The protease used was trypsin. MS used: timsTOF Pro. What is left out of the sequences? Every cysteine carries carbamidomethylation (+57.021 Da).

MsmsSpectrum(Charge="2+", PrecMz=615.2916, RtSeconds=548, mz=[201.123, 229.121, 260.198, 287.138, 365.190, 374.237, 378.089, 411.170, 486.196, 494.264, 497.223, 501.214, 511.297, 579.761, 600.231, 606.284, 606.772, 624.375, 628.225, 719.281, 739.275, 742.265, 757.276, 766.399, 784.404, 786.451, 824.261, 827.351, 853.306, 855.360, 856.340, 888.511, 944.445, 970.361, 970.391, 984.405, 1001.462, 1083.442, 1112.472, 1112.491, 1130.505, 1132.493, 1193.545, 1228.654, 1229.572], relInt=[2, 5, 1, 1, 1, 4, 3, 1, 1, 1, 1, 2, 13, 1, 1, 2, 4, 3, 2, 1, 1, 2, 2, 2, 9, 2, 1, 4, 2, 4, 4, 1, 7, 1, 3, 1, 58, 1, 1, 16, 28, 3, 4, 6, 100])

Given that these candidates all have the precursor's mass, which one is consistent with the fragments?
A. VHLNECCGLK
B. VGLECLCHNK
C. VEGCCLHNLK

VEGCCLHNLK, labeled C. Matched b and y fragment ions: 4 for A, 1 for B and 12 for C.

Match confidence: very high, 99%
What each peak is: [(201.123, "a2"), (229.121, "b2"), (260.198, "y2"), (365.190, "int. LHN"), (374.237, "y3"), (378.089, "int. GCC"), (494.264, "y4-NH3"), (511.297, "y4"), (606.284, "parent-H2O++"), (606.772, "parent-NH3++"), (624.375, "y5"), (719.281, "b6"), (784.404, "y6"), (856.340, "b7"), (944.445, "y7"), (970.391, "b8"), (1001.462, "y8"), (1112.491, "y9-H2O"), (1130.505, "y9"), (1229.572, "parent")]